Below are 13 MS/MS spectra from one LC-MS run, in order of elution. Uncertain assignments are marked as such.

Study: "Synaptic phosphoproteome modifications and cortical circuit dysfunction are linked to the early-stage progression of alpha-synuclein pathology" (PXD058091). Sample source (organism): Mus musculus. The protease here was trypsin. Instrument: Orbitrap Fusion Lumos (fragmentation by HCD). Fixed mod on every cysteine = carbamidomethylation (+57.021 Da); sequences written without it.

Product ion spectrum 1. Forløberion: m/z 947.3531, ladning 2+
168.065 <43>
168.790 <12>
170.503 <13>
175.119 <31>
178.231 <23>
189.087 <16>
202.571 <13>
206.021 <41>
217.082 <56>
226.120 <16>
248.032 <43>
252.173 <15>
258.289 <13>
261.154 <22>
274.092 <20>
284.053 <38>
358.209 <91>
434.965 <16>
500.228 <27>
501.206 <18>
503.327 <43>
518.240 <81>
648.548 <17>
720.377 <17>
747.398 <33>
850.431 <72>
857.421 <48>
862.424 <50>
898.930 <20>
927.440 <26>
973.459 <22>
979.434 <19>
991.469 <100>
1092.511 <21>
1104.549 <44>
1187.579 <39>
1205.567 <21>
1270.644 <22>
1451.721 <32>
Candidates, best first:
#1 SETS[Phospho]S[Phospho]NPSSPEICPNK (outside chance, 20%)
#2 SETSS[Phospho]NPSS[Phospho]PEICPNK (outside chance, 10%)
#3 SET[Phospho]SS[Phospho]NPSSPEICPNK (outside chance, 10%)
#4 SETS[Phospho]SNPSS[Phospho]PEICPNK (outside chance, 10%)
Positional isomers that this scan does not fully resolve.
Ions assigned, taking the likeliest candidate: {"189.087": "a2", "217.082": "b2", "261.154": "y2", "358.209": "y3", "500.228": "y4-H2O", "518.240": "y4", "857.421": "y7"}

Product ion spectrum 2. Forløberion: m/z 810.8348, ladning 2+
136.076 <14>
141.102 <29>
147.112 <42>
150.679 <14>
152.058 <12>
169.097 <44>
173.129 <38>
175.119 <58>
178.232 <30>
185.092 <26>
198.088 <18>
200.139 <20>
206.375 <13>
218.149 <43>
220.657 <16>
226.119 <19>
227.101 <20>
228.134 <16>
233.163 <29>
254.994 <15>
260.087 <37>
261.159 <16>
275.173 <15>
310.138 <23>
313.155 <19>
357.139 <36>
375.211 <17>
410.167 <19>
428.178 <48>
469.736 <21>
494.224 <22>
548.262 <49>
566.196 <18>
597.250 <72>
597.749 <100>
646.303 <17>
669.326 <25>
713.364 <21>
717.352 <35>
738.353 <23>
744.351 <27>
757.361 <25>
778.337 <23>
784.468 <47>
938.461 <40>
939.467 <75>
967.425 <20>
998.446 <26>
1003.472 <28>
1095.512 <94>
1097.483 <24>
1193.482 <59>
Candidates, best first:
#1 SGDPAPPDS[Phospho]PSWEAK (secure, 98%)
Explained intensity: 43%
Backbone bonds with an ion: 6 of 14
Ions assigned: {"147.112": "y1", "200.139": "y2-H2O", "218.149": "y2", "260.087": "b3", "310.138": "int PPD", "357.139": "b4", "410.167": "b5-H2O", "428.178": "b5", "548.262": "y10-H3PO4^2+", "597.250": "y10^2+", "597.749": "y10^2+ isotope", "717.352": "y6", "998.446": "y9-H3PO4", "1095.512": "y10-H3PO4", "1193.482": "y10"}

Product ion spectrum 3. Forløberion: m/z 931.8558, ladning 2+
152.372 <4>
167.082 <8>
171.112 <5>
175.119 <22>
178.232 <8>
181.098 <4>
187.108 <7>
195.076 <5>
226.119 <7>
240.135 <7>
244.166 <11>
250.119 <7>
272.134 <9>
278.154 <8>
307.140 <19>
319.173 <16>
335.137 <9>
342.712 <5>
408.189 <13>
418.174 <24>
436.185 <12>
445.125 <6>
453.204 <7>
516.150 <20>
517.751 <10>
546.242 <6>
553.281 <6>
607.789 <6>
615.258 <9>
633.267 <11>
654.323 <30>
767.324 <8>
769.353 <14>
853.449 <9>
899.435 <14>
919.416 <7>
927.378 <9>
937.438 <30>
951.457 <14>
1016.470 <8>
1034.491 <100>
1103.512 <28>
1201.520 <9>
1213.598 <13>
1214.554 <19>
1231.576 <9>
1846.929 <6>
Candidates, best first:
#1 [Gln->pyro-Glu]-QGS[Phospho]PTQS[Phospho]PPADTSFGSR (probable, 90%)
#2 [Gln->pyro-Glu]-QGSPT[Phospho]QS[Phospho]PPADTSFGSR (outside chance, 10%)
Positional isomers that this scan does not fully resolve.
Explained intensity: 52%
Backbone bonds with an ion: 7 of 16
Ions assigned, taking the likeliest candidate: {"175.119": "y1", "319.173": "y3", "335.137": "b4-H3PO4", "436.185": "b5-H3PO4", "516.150": "b5-H2O", "517.751": "y10^2+", "553.281": "y5", "654.323": "y6", "769.353": "y7", "919.416": "y9-H2O", "937.438": "y9", "1016.470": "y10-H2O", "1034.491": "y10", "1103.512": "y11-H3PO4", "1231.576": "y12-H3PO4"}

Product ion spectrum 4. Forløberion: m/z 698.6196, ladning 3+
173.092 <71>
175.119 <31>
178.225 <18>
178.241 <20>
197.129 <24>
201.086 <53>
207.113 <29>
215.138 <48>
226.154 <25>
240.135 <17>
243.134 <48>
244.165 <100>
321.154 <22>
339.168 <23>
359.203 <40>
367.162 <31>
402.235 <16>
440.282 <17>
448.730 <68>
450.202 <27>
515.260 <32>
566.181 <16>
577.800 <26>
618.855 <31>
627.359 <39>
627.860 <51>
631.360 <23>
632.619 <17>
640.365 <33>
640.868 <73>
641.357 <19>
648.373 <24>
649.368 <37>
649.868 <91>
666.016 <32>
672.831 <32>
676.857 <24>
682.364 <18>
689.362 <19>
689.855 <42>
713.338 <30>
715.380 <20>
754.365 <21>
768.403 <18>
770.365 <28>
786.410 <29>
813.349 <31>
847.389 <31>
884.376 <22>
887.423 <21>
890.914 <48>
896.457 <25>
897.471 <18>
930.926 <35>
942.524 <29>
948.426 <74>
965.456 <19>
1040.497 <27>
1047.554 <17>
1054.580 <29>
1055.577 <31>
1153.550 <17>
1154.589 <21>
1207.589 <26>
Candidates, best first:
#1 [Gln->pyro-Glu]-QS[Phospho]SVTSQSQDVASLSS[Phospho]PSR (outside chance, 25%)
#2 [Gln->pyro-Glu]-QSS[Phospho]VTSQSQDVASLSS[Phospho]PSR (outside chance, 15%)
#3 [Gln->pyro-Glu]-QS[Phospho]SVTSQSQDVASLS[Phospho]SPSR (outside chance, 10%)
#4 [Gln->pyro-Glu]-QSS[Phospho]VTSQSQDVASLS[Phospho]SPSR (outside chance, 10%)
Positional isomers that this scan does not fully resolve.
Ions assigned, taking the likeliest candidate: {"175.119": "y1", "359.203": "y3", "367.162": "b4-H3PO4", "515.260": "y5-H3PO4", "566.181": "b5", "786.410": "y8-H3PO4", "813.349": "y7"}
Another precursor seems to contribute: AEDSGEYHCVYHFVSAPK (3+), giving b2 201.086, y2 244.165, y4 402.235, y6 648.373, y9 1047.554, y10 1207.589

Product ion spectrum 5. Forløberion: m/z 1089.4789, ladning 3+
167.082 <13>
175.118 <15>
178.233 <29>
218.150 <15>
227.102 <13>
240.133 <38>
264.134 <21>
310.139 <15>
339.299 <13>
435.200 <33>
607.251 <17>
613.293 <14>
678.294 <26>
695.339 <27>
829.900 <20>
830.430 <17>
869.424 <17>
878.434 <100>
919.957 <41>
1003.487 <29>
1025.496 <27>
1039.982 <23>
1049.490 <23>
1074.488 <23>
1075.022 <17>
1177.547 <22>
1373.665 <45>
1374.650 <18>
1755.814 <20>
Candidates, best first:
#1 EKS[Phospho]PPDQSAVPNT[Phospho]PPSTPVKLEEAGDGCAK (favoured, 70%)
#2 EKSPPDQS[Phospho]AVPNT[Phospho]PPSTPVKLEEAGDGCAK (outside chance, 15%)
Positional isomers that this scan does not fully resolve.
Ions assigned, taking the likeliest candidate: {"218.150": "y2", "240.133": "b2-H2O", "310.139": "int PPD", "435.200": "y4", "607.251": "y6", "678.294": "y7", "829.900": "y16^2+", "869.424": "y17-H2O^2+", "878.434": "y17^2+", "919.957": "y18-H3PO4^2+", "1025.496": "y20-H3PO4^2+", "1074.488": "y20^2+", "1075.022": "y21-H3PO4^2+", "1177.547": "y11", "1373.665": "y13"}

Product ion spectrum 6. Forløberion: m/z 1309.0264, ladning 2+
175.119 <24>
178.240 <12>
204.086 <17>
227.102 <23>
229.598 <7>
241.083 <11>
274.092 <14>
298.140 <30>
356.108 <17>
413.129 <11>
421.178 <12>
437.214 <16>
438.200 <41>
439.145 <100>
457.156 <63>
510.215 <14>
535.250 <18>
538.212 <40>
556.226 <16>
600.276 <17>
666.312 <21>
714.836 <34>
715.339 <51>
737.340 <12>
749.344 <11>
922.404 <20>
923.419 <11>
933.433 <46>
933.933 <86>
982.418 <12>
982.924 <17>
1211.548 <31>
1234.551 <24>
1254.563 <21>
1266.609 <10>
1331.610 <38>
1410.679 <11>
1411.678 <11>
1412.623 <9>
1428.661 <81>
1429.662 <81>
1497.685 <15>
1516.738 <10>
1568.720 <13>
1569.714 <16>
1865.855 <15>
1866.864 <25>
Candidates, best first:
#1 [Acetyl]-S[Phospho]EDTVPEAAS[Phospho]PPPSQGQHYFDR (probable, 95%)
Explained intensity: 66%
Backbone bonds with an ion: 8 of 21
Ions assigned: {"175.119": "y1", "227.102": "int PE", "241.083": "b2-H3PO4", "298.140": "int PEA", "356.108": "b3-H3PO4", "437.214": "y3", "457.156": "b4-H3PO4", "556.226": "b5-H3PO4", "600.276": "y4", "666.312": "y11^2+", "714.836": "y12^2+", "715.339": "y12^2+ isotope", "737.340": "y5", "749.344": "y13-H3PO4^2+", "933.433": "y17-H3PO4^2+", "933.933": "y17-H3PO4^2+ isotope", "982.418": "y17^2+", "982.924": "y17^2+ isotope", "1234.551": "y10", "1331.610": "y11", "1428.661": "y12", "1429.662": "y12 isotope", "1497.685": "y13-H3PO4", "1568.720": "y14-H3PO4", "1569.714": "y14-H3PO4 isotope", "1865.855": "y17-H3PO4", "1866.864": "y17-H3PO4 isotope"}

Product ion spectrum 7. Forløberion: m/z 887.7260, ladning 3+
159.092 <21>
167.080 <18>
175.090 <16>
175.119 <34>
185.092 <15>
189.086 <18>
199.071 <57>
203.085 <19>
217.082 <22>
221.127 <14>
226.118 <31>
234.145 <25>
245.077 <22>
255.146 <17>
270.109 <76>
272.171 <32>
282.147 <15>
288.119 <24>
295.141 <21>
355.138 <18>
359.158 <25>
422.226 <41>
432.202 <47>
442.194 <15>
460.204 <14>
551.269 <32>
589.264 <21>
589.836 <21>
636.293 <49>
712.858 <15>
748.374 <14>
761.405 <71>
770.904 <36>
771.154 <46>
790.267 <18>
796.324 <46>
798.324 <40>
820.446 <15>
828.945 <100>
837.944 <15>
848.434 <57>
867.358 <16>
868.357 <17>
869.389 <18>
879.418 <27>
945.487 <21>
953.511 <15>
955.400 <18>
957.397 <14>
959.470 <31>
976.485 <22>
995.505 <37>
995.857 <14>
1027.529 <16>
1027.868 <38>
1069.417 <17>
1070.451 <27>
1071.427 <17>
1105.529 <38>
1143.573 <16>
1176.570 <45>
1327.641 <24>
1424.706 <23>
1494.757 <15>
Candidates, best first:
#1 DTAATFQSVDGS[Phospho]PQAEQSPLESTSK (favoured, 75%)
#2 DTAATFQS[Phospho]VDGSPQAEQSPLESTSK (outside chance, 25%)
Positional isomers that this scan does not fully resolve.
Ions assigned, taking the likeliest candidate: {"159.092": "y3-H2O^2+", "189.086": "a2", "199.071": "b2-H2O", "217.082": "b2", "234.145": "y2", "270.109": "b3-H2O", "288.119": "b3", "359.158": "b4", "422.226": "y4", "442.194": "b5-H2O", "460.204": "b5", "551.269": "y5", "589.264": "b6-H2O", "761.405": "y7", "848.434": "y8", "955.400": "y18-NH3^2+", "959.470": "y9-NH3", "976.485": "y9", "1105.529": "y10", "1176.570": "y11"}

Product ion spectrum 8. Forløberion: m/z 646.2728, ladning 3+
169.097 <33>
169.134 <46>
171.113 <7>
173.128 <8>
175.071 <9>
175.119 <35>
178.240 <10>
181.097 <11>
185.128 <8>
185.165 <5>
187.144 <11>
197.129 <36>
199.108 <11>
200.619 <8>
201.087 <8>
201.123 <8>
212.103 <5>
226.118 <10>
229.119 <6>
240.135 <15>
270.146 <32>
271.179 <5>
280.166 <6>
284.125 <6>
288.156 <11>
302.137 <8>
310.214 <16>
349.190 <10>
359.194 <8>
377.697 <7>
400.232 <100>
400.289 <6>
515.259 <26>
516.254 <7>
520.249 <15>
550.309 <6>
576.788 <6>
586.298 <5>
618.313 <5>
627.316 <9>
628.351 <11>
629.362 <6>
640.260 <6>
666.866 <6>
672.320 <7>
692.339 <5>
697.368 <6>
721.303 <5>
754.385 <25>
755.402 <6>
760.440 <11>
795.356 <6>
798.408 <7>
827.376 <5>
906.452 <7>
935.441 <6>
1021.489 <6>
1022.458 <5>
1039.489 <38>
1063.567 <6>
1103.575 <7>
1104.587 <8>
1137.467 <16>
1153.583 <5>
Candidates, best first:
#1 SSLAETLDS[Phospho]TGS[Phospho]LDPQR (favoured, 75%)
#2 SSLAETLDST[Phospho]GS[Phospho]LDPQR (outside chance, 20%)
Positional isomers that this scan does not fully resolve.
Ions assigned, taking the likeliest candidate: {"175.071": "b2", "175.119": "y1", "200.619": "y3^2+", "270.146": "b3-H2O", "284.125": "int AET-H2O", "288.156": "b3", "302.137": "int AET", "349.190": "y6-H3PO4^2+", "359.194": "b4", "377.697": "y7-H3PO4^2+", "400.232": "y3", "515.259": "y4", "628.351": "y5", "640.260": "prec-H2O^3+", "697.368": "y6-H3PO4", "754.385": "y7-H3PO4", "1137.467": "y10-H3PO4"}

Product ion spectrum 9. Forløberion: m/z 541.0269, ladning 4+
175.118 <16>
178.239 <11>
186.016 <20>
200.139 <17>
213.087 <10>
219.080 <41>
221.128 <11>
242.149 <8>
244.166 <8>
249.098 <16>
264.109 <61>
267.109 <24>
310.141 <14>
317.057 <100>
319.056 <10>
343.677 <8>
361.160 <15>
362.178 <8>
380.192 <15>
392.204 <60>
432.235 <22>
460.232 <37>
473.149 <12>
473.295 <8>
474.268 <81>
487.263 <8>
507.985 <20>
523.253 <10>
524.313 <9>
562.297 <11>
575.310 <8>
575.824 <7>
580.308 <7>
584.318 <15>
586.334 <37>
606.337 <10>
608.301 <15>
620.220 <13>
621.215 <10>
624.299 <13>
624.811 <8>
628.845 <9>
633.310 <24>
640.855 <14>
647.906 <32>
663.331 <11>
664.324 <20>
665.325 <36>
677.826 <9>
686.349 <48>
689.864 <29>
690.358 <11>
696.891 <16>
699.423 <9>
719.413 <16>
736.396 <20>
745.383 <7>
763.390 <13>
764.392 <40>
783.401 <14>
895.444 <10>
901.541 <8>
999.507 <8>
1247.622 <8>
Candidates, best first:
#1 EHLLSPPRS[Phospho]PALPPDPTTR (favoured, 70%)
#2 EHLLS[Phospho]PPRSPALPPDPTTR (outside chance, 20%)
Positional isomers that this scan does not fully resolve.
Ions assigned, taking the likeliest candidate: {"175.118": "y1", "249.098": "b2-H2O", "267.109": "b2", "310.141": "int PPD", "343.677": "y6^2+", "362.178": "b3-H2O", "380.192": "b3", "392.204": "y7^2+", "460.232": "b12^3+", "474.268": "y4", "562.297": "b5-H2O", "580.308": "b5", "584.318": "b11-H3PO4^2+", "624.299": "b11-H2O^2+", "633.310": "b11^2+", "640.855": "b12-H3PO4^2+", "686.349": "y6", "783.401": "y7"}

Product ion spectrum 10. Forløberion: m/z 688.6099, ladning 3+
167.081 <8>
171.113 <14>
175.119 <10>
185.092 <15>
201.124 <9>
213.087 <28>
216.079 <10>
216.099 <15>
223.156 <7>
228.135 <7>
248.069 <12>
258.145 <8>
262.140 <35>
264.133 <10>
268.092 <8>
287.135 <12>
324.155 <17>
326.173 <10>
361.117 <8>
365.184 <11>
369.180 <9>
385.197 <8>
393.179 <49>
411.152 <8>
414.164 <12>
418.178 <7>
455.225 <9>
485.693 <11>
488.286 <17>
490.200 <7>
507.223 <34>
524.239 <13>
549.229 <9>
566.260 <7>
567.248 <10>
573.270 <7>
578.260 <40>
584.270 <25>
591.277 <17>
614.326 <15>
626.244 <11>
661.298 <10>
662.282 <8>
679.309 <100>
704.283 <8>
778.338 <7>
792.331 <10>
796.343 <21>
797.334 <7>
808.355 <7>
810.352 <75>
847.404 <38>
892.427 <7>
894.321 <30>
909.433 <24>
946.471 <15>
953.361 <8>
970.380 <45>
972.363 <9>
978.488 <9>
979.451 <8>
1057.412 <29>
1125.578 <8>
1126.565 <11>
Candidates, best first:
#1 GISQS[Phospho]EPDLSCMTANMDK (probable, 95%)
Explained intensity: 67%
Backbone bonds with an ion: 11 of 17
Ions assigned: {"171.113": "b2", "185.092": "int PD-CO", "201.124": "int IS", "213.087": "int PD", "216.099": "int SQ", "248.069": "int SC", "258.145": "b3", "262.140": "y2", "287.135": "int TAN", "326.173": "int PDL", "361.117": "int NMD", "369.180": "b4-NH3", "393.179": "y3", "418.178": "int MTAN", "455.225": "b5-H3PO4", "485.693": "y8^2+", "490.200": "y4-NH3", "507.223": "y4", "578.260": "y5", "584.270": "b6-H3PO4", "661.298": "y6-H2O", "662.282": "y6-NH3", "679.309": "y6", "792.331": "y7-H2O", "796.343": "b8-H3PO4", "810.352": "y7", "894.321": "b8", "909.433": "b9-H3PO4", "953.361": "y8-NH3", "970.380": "y8", "1057.412": "y9"}

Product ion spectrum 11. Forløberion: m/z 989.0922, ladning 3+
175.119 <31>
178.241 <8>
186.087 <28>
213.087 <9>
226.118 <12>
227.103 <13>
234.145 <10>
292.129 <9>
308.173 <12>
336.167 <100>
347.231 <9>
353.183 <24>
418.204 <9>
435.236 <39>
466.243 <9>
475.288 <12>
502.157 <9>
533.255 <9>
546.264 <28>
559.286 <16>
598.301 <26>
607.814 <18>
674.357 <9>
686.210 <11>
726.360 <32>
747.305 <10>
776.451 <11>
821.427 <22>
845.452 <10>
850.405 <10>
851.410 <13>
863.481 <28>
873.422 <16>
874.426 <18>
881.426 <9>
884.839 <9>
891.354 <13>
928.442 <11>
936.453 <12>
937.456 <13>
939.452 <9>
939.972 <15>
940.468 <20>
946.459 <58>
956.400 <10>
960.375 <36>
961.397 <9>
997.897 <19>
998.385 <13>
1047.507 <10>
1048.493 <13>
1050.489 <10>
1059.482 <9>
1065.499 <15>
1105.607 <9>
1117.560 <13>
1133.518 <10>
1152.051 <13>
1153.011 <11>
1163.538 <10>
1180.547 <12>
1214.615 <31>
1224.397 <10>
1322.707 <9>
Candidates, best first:
#1 [Acetyl]-MEDSRETS[Phospho]PSSNNSSEELSSTLQLSK (favoured, 70%)
#2 [Acetyl]-MEDSRETSPSSNNSS[Phospho]EELSSTLQLSK (outside chance, 5%)
#3 [Acetyl]-MEDSRETSPSSNNS[Phospho]SEELSSTLQLSK (outside chance, 5%)
Positional isomers that this scan does not fully resolve.
Ions assigned, taking the likeliest candidate: {"234.145": "y2", "347.231": "y3", "475.288": "y4", "776.451": "y7", "863.481": "y8", "891.354": "b7", "960.375": "b8-H3PO4", "1105.607": "y10", "1153.011": "y21^2+"}

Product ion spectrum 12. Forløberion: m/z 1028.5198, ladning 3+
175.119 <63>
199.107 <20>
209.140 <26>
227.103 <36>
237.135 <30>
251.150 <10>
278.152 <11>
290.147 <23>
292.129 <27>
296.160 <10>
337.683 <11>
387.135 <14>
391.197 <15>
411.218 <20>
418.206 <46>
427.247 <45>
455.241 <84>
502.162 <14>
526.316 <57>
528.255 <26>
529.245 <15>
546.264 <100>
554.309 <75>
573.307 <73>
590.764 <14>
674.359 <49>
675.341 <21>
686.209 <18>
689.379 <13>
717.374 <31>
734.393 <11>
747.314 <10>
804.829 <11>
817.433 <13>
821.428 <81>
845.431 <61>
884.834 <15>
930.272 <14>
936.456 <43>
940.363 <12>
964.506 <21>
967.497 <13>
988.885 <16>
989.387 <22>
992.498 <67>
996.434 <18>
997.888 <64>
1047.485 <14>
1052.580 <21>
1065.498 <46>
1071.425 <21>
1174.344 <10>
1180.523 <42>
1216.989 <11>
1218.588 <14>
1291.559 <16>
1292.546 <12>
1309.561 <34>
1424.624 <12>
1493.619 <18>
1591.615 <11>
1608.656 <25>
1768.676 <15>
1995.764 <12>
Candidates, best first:
#1 KQELANSSDVTLPDRPLS[Phospho]PPLTAPPTMK (uncertain, 50%)
#2 VVRVLGCNPGPMTLQGTNTYLVGTGS[Phospho]RR (outside chance, 10%)
Ions assigned, taking the likeliest candidate: {"278.152": "y2", "528.255": "b10-NH3^2+", "573.307": "y5", "967.497": "b18-H3PO4^2+", "1052.580": "y10"}

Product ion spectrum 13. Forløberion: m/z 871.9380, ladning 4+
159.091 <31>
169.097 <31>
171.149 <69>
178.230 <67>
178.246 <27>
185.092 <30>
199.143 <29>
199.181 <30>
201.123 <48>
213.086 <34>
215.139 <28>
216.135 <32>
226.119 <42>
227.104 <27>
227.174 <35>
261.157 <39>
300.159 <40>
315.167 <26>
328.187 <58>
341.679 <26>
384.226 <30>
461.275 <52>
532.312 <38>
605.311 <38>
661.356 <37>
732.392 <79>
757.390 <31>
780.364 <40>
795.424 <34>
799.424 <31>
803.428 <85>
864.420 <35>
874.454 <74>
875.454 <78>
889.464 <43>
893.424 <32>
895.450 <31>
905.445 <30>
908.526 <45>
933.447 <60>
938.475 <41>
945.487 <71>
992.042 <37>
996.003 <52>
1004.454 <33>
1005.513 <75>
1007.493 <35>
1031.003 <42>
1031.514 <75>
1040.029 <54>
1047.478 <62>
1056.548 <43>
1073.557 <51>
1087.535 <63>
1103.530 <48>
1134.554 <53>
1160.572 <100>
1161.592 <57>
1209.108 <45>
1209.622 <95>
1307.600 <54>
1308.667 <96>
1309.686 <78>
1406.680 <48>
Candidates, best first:
#1 ILSDVTHS[Phospho]AVFGVPASKST[Phospho]QLLQAAAAEASLNK (outside chance, 20%)
#2 ILSDVTHS[Phospho]AVFGVPASKS[Phospho]TQLLQAAAAEASLNK (outside chance, 15%)
#3 ILS[Phospho]DVTHSAVFGVPASKST[Phospho]QLLQAAAAEASLNK (outside chance, 10%)
#4 ILSDVT[Phospho]HSAVFGVPASKST[Phospho]QLLQAAAAEASLNK (outside chance, 10%)
Positional isomers that this scan does not fully resolve.
Ions assigned, taking the likeliest candidate: {"199.181": "a2", "227.174": "b2", "261.157": "y2", "315.167": "int SLN", "384.226": "int PASK", "461.275": "y4", "532.312": "y5", "605.311": "b12-H3PO4^2+", "661.356": "y6", "732.392": "y7", "799.424": "y16-H3PO4^2+", "803.428": "y8", "874.454": "y9", "875.454": "y9 isotope", "895.450": "b17^2+", "945.487": "y10", "1004.454": "b9", "1031.514": "y20-NH3^2+", "1040.029": "y20^2+", "1056.548": "y11-NH3", "1073.557": "y11", "1103.530": "b10", "1209.622": "b12-H3PO4", "1307.600": "b12", "1406.680": "b13"}